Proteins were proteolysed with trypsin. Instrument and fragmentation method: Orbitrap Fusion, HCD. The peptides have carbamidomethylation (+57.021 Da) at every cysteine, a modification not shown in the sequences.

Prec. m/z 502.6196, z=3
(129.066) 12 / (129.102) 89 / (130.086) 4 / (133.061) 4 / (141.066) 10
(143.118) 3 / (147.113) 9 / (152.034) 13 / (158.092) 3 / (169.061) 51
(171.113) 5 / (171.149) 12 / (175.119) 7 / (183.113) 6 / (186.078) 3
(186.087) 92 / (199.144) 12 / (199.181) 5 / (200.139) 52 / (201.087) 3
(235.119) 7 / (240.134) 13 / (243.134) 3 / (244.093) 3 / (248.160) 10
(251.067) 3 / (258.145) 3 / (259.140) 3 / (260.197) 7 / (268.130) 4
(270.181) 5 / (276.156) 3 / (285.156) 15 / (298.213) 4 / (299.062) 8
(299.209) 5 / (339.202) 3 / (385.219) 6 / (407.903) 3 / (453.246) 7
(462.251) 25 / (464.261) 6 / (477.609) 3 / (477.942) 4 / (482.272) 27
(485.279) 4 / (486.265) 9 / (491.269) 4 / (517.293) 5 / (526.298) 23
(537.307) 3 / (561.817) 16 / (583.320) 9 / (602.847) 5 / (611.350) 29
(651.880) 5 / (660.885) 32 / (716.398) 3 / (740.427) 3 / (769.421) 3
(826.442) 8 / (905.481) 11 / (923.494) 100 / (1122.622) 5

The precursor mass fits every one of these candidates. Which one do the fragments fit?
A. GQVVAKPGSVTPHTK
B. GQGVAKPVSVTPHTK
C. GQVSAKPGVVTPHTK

Answer: A
b and y ions matched: 16 for A, 8 for B and 9 for C.

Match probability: 99%
Labelled peaks: 923.494 (y9); 186.087 (b2); 129.102 (y1-H2O); 200.139 (internal-AK); 169.061 (b2-NH3); 660.885 (y13 2+); 611.350 (y12 2+); 482.272 (y4); 462.251 (y9 2+); 526.298 (y10 2+); 561.817 (y11 2+); 285.156 (b3); 199.144 (internal-VV); 171.149 (internal-VV-CO); 905.481 (y9-H2O); 248.160 (y2); 583.320 (y5); 147.113 (y1); 826.442 (y8); 453.246 (y9-H2O 2+); 235.119 (internal-PH); 385.219 (y3); 464.261 (y4-H2O); 517.293 (y10-H2O 2+); 651.880 (y13-H2O 2+); 299.209 (internal-VAK); 270.181 (internal-VVA); 1122.622 (y11); 171.113 (internal-VA); 268.130 (b3-NH3); 130.086 (y1-NH3); 769.421 (y7); 143.118 (internal-VA-CO); 158.092 (a2); 716.398 (y14-NH3 2+); 407.903 (y12 3+)